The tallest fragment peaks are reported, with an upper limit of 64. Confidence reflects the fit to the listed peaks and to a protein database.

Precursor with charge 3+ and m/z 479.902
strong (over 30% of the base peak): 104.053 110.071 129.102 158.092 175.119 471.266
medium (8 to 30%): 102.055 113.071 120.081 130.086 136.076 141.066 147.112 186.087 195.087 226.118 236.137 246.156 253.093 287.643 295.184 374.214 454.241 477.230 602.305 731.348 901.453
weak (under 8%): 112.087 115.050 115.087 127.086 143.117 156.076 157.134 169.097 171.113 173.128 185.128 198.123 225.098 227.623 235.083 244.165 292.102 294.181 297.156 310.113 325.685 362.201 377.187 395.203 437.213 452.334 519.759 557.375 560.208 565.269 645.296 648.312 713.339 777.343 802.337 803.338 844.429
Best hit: NAVDHGIEMPQAR
Confidence: 99%
Mods: none; Molecular formula: C59H96N20O20S; Matched intensity: 66%; Cleavages seen: 10 of 12; Protein: Chemotaxis protein CheA (BG04_1087, A0A0B6APW4); Taxon: Priestia megaterium; Measured neutral mass: 1436.684 Da
Assignments: 471.27: y(4); 158.09: a(2); 110.07: imm. H; 175.12: y(1); 104.05: imm. M; 602.31: y(5); 236.14: y(4)^2; 226.12: internal PQ; 901.45: y(8); 731.35: y(6); 454.24: y(4)-NH3; 253.09: internal DH; 374.21: y(3); 246.16: y(2); 195.09: internal HG; 186.09: b(2); 102.06: imm. E; 143.12: internal AV-CO; 437.21: internal HGIE; 310.11: internal DHG; 112.09: imm. R-NH3; 844.43: y(7); 198.12: internal PQ-CO; 713.34: y(6)-H2O; 297.16: internal PQA; 225.10: internal DH-CO; 227.62: y(4)-NH3^2; 519.76: y(9)^2; 171.11: internal AV

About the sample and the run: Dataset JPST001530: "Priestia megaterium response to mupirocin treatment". The origin of the sample is Priestia megaterium NBRC 15308 = ATCC 14581. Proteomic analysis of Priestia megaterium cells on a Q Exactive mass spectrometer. Protease used: trypsin. Run on Q Exactive.